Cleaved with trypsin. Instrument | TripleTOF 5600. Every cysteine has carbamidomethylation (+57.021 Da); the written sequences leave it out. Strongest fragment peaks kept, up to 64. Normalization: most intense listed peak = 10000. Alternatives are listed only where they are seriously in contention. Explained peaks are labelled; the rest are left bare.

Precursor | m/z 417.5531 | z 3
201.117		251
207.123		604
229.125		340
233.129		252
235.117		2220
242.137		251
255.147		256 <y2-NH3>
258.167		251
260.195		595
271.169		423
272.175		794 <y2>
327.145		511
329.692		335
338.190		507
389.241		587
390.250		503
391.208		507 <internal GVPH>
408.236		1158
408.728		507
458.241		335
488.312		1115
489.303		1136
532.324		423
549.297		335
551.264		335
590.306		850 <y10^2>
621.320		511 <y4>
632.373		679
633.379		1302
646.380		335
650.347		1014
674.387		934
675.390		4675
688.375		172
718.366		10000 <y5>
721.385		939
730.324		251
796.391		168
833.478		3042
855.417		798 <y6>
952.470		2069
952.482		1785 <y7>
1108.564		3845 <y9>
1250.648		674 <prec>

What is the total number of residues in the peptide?
A total of 11 residues.

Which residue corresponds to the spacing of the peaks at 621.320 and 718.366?
Here the gap is 97.046, a match for proline (P) with its residue mass of 97.053.

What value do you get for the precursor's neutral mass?
Using (m/z − 1.00728) × 3, the mass is 1249.637 Da.

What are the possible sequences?
AAGVPHPYWPR
Confidence in the match: 99%

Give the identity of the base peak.
For m/z 718.366, the assignment is y5: the last 5 residues (PYWPR), charge 1+.